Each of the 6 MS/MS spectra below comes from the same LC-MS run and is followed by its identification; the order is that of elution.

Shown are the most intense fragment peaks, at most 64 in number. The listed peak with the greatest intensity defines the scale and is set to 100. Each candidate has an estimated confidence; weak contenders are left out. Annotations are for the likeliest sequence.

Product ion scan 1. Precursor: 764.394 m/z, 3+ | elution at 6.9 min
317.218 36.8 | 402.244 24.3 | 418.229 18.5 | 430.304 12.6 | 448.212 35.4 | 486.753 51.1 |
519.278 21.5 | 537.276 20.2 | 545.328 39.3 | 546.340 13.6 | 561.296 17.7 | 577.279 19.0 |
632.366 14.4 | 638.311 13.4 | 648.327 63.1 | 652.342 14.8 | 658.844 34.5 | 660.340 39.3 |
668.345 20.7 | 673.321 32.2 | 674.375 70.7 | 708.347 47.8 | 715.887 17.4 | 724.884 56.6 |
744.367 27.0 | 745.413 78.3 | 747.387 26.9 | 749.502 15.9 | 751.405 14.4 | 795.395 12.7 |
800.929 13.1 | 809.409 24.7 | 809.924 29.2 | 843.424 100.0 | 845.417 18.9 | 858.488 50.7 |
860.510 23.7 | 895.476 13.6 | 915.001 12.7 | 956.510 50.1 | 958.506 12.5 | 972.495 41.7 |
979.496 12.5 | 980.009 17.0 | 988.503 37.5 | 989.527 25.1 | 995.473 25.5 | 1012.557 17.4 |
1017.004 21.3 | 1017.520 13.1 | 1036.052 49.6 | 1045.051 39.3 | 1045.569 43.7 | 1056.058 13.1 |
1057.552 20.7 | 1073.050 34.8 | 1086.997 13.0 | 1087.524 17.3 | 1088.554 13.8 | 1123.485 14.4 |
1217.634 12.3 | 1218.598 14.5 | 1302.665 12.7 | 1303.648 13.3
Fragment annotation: {"b8": 843.424, "y7": 745.413, "y6": 674.375, "y14^2": 724.884, "y9-NH3^2": 486.753, "y8": 858.488, "b9": 956.510, "y20-H2O^2": 1036.052, "y9-NH3": 972.495, "y20^2": 1045.051, "y5": 545.328, "y19^2": 988.503, "y3": 317.218, "b6": 673.321, "y16^2": 809.924, "b7": 744.367, "y9": 989.527, "b10": 1057.552, "y13^2": 668.345, "y10-NH3^2": 537.276, "y14-H2O^2": 715.887, "y19-NH3^2": 980.009, "y16-H2O^2": 800.929, "y18-H2O^2": 915.001, "b13": 1302.665, "y4": 430.304, "y19-H2O^2": 979.496}
Suggested sequence: AMLEDIAVLTSGTMIAEDLGLK
Confidence: highly likely

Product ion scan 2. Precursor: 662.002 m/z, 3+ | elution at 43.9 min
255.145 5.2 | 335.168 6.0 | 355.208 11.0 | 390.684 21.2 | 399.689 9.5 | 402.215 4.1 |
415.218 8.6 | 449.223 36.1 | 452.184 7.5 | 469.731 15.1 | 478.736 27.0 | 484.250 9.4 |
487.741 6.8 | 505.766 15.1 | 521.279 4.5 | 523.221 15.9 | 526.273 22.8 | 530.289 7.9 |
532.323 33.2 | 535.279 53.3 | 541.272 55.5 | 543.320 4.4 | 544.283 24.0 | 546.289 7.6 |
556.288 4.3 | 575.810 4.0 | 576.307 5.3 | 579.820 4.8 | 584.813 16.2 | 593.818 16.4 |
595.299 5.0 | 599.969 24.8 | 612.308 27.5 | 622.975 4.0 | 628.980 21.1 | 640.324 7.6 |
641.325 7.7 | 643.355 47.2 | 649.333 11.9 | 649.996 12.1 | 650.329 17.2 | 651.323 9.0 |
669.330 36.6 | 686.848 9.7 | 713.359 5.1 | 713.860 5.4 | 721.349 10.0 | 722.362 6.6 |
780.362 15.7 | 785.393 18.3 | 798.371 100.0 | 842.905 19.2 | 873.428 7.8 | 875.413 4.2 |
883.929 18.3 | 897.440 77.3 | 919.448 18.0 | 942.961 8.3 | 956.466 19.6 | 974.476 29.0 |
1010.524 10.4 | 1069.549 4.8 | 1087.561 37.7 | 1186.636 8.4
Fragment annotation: {"y8": 798.371, "y9": 897.440, "y5": 541.272, "b10-H2O^2": 535.279, "b10": 1087.561, "y7": 669.330, "y9^2": 449.223, "b9": 974.476, "y6": 612.308, "b9-H2O^2": 478.736, "y17^3": 599.969, "b10^2": 544.283, "y8-H2O^2": 390.684, "y18^3": 628.980, "b9-H2O": 956.466, "y16^2": 842.905, "y15^2": 785.393, "b17^2": 883.929, "b18^2": 919.448, "b11^2": 593.818, "b11-H2O^2": 584.813, "y8-H2O": 780.362, "y10^2": 505.766, "b12-H2O^2": 649.333, "y3": 355.208, "y10": 1010.524, "y14^2": 721.349, "b13^2": 686.848, "y8^2": 399.689, "y4": 484.250, "y7-H2O": 651.323, "b4": 415.218, "b11": 1186.636, "y18^2": 942.961, "b8": 873.428, "b6-H2O": 640.324, "b9^2": 487.741, "b14^2": 722.362, "y7^2": 335.168, "b14-NH3^2": 713.860, "b14-H2O^2": 713.359, "b10-H2O": 1069.549, "y11^2": 556.288, "b17-NH3^2": 875.413}
Suggested sequence: VSIDKDNTTIVEGAGEHAK
Confidence: almost certain

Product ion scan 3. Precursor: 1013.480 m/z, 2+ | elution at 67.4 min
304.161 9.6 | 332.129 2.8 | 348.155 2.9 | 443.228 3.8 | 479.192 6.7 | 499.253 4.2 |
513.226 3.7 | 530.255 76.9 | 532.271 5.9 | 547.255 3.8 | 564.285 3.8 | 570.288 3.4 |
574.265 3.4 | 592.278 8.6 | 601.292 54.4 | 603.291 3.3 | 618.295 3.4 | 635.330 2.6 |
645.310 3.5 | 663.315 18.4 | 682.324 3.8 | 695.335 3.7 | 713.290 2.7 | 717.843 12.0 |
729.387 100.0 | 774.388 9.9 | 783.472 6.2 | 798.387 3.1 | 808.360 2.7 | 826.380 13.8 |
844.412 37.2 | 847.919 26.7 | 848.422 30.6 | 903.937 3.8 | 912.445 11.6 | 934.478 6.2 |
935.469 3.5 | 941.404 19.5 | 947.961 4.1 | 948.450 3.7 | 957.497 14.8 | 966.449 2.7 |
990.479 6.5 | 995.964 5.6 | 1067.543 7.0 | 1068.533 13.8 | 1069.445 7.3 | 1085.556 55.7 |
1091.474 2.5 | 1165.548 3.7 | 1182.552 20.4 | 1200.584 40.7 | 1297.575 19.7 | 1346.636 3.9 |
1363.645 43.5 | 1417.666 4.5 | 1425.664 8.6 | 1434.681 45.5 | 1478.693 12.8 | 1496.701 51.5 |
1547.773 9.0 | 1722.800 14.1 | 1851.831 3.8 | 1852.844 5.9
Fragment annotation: {"y6": 729.387, "y4": 530.255, "y9": 1085.556, "y5": 601.292, "b13": 1496.701, "y12": 1434.681, "y11": 1363.645, "y10": 1200.584, "y7": 844.412, "y14^2 isotope": 848.422, "y14^2": 847.919, "b10": 1182.552, "b11": 1297.575, "b8": 941.404, "b6": 663.315, "y8": 957.497, "b15": 1722.800, "y9-NH3": 1068.533, "b7": 826.380, "b13-H2O": 1478.693, "y12^2": 717.843, "y15^2": 912.445, "y13^2": 774.388, "y2": 304.161, "y13": 1547.773, "b5": 592.278, "b12": 1425.664, "y9-H2O": 1067.543, "b4": 479.192, "b16 isotope": 1852.844, "y12-NH3": 1417.666, "y16^2": 947.961, "y15-NH3^2": 903.937, "y11^2": 682.324, "a5": 564.285, "b16": 1851.831, "y4-NH3": 513.226, "b6-H2O": 645.310, "b5-H2O": 574.265, "a7": 798.387, "internal AEF": 348.155, "b3": 332.129, "b7-H2O": 808.360}
Suggested sequence: MAEFLAYDQIDKAPEER
Confidence: almost certain

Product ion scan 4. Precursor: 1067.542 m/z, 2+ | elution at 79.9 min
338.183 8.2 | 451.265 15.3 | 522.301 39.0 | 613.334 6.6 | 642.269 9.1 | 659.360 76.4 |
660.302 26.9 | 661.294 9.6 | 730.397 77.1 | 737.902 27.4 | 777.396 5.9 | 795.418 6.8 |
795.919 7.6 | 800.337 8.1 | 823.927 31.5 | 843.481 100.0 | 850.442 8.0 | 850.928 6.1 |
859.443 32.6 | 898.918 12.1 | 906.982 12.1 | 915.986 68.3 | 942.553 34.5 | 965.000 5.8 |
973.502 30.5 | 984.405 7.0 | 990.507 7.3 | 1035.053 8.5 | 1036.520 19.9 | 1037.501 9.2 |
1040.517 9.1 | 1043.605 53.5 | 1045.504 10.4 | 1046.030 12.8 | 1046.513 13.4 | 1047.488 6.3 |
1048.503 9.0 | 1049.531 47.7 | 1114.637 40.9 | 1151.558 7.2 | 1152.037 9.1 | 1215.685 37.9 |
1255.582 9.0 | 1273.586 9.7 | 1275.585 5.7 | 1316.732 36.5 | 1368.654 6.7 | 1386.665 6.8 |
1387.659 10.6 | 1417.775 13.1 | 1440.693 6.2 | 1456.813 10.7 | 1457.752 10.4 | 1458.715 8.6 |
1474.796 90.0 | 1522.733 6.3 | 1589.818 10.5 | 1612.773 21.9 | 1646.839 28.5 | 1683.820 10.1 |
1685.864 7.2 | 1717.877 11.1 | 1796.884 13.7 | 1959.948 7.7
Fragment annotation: {"y7": 843.481, "y14": 1474.796, "y6": 730.397, "y5": 659.360, "y18^2": 915.986, "y9": 1043.605, "y10": 1114.637, "y4": 522.301, "y11": 1215.685, "y12": 1316.732, "y8": 942.553, "y17^2": 859.443, "y16^2": 823.927, "y19^2": 973.502, "y16": 1646.839, "y14^2": 737.902, "b17": 1612.773, "y3": 451.265, "b19": 1796.884, "y13": 1417.775, "y18-H2O^2": 906.982, "y17": 1717.877, "b15-H2O isotope": 1387.659, "y15": 1589.818, "y14-NH3": 1457.752, "b18": 1683.820, "b14-H2O": 1273.586, "b7-H2O": 642.269, "y2": 338.183, "b9-H2O": 800.337, "y17-H2O^2": 850.442, "b20": 1959.948, "y15^2 isotope": 795.919, "b15-H2O": 1386.665, "y15^2": 795.418, "y17-NH3^2": 850.928, "y19-NH3^2": 965.000}
Suggested sequence: TSDIAGDGTTTATVLAHAIYR
Confidence: almost certain

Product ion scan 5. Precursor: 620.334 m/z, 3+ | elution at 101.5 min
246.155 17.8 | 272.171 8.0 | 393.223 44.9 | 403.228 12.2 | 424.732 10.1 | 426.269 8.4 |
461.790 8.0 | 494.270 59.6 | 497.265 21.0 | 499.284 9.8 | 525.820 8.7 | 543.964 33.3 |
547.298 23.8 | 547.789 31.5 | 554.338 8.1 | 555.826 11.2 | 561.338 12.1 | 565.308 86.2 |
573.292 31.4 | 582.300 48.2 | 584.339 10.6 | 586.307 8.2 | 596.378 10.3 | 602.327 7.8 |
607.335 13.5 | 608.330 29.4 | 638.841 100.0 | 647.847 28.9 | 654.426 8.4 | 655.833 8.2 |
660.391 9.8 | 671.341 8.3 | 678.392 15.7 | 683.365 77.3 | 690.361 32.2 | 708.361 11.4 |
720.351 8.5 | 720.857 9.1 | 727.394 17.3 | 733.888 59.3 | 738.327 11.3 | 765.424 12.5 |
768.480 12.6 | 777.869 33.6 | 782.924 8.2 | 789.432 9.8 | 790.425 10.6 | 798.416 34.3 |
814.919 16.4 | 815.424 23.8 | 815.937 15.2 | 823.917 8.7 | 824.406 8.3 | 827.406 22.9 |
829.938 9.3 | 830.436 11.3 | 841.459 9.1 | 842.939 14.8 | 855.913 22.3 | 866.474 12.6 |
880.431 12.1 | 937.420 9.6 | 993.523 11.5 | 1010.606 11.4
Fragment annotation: {"y17-H2O^2 isotope": 815.424, "y17-H2O^2": 814.919, "y14-H2O^2": 708.361, "y6": 738.327, "b7": 596.378, "y9": 937.420, "y17^2": 823.917, "b5": 426.269}
Suggested sequence: IVGGVAVINVGAATETEMK
Confidence: highly likely

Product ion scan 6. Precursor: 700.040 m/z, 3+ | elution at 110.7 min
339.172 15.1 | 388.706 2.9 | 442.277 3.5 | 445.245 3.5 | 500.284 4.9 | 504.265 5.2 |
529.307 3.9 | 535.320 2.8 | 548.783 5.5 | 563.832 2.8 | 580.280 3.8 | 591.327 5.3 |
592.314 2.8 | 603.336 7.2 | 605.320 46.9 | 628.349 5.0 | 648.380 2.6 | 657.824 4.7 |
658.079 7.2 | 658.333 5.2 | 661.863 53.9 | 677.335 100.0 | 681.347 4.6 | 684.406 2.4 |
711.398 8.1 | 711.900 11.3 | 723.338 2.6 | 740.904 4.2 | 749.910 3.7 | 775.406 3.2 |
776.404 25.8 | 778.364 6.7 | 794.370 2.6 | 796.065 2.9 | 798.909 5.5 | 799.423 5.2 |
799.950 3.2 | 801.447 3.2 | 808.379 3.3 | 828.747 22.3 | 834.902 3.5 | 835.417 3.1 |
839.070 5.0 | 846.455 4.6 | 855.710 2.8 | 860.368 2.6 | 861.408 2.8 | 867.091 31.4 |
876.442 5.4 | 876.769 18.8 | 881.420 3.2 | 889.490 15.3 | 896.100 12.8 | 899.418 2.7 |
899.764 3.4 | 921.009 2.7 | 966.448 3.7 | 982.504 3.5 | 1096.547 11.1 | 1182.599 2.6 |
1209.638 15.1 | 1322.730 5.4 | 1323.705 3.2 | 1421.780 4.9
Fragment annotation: {"y7": 677.335, "y8": 776.404, "y9": 889.490, "y7^2": 339.172, "b12": 1209.638, "b11": 1096.547, "b13": 1322.730, "b14": 1421.780, "y6": 580.280, "y9^2": 445.245, "b9": 982.504, "y8^2": 388.706}
Suggested sequence: TPEEILEGLGGILVPGGFGSR
Confidence: highly likely

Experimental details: The enzyme used for digestion was trypsin. Peptides were fragmented with CID and the spectra were recorded on LTQ Orbitrap Velos.